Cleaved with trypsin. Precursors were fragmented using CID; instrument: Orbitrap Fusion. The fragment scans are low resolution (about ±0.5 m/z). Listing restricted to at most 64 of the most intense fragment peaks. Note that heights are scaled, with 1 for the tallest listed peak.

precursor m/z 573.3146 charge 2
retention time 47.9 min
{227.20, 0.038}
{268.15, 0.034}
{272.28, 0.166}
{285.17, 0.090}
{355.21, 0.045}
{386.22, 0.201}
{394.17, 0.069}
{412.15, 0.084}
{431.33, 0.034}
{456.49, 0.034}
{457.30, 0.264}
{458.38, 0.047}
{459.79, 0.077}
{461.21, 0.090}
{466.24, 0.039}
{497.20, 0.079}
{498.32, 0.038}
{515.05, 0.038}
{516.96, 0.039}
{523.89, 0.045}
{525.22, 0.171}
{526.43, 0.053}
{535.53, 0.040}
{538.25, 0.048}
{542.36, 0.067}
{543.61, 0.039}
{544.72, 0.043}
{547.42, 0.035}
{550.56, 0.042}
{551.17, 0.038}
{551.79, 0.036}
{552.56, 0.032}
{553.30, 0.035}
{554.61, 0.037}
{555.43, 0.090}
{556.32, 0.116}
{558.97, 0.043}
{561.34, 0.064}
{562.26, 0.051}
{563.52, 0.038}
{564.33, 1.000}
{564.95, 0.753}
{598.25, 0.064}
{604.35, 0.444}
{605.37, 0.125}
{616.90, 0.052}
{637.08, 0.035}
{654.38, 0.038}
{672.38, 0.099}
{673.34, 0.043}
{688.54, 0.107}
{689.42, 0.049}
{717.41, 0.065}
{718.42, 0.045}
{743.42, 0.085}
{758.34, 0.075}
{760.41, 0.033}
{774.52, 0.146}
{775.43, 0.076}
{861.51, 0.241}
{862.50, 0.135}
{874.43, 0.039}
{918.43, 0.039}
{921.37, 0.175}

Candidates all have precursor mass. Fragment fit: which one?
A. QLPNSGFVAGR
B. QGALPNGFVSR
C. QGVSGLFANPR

Select C (QGVSGLFANPR). The matched b and y ions number 0 for A, 1 for B and 13 for C.

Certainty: 99%
Assigned peaks:
b3-NH3	268.15
y2	272.28
b3	285.17
b4-NH3	355.21
y3	386.22
b5-NH3	412.15
y4	457.30
y4 13C	458.38
b6-NH3	525.22
b6	542.36
p-H2O 2+	564.33
y5	604.35
y5 13C	605.37
b7-NH3	672.38
b7-NH3 13C	673.34
b7	689.42
y6	717.41
b8-NH3	743.42
b8	760.41
y7	774.52
y7 13C	775.43
y8	861.51
y8 13C	862.50
b9	874.43